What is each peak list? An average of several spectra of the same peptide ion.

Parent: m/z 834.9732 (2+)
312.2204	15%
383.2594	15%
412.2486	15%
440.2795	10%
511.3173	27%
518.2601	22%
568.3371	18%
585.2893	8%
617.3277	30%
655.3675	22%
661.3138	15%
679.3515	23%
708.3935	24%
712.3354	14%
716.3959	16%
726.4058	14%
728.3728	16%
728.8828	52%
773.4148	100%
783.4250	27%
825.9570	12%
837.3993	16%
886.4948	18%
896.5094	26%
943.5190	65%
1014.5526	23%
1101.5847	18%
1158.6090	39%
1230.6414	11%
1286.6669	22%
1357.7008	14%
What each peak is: {"y5": 518.26, "y6 +V": 617.33, "y7 +V": 716.40, "y8 +G": 773.41, "y9 +I": 886.49, "y10 +G": 943.52, "y11 +A": 1014.55, "y12 +S": 1101.58, "y13 +G": 1158.61, "y15 +GA": 1286.67, "y16 +A": 1357.70, "y16^2": 679.35, "y17^2 +V": 728.88, "b3 +IVV": 312.22, "b4 +A": 383.26, "b5 +G": 440.28, "b6 +A": 511.32, "b7 +G": 568.34, "b8 +S": 655.37, "b9 +A": 726.41, "b10 +G": 783.43, "b11 +I": 896.51, "b9-18": 708.39, "precursor-18^2": 825.96}
Proposed peptide: IVVAGAGSAGIGVVNAASR - 0.99
Modified residues: none
Calculated monoisotopic mass: 1667.9319 Da
Matched intensity: 87%

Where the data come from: Organism: Zea mays. The experiment used CID for fragmentation.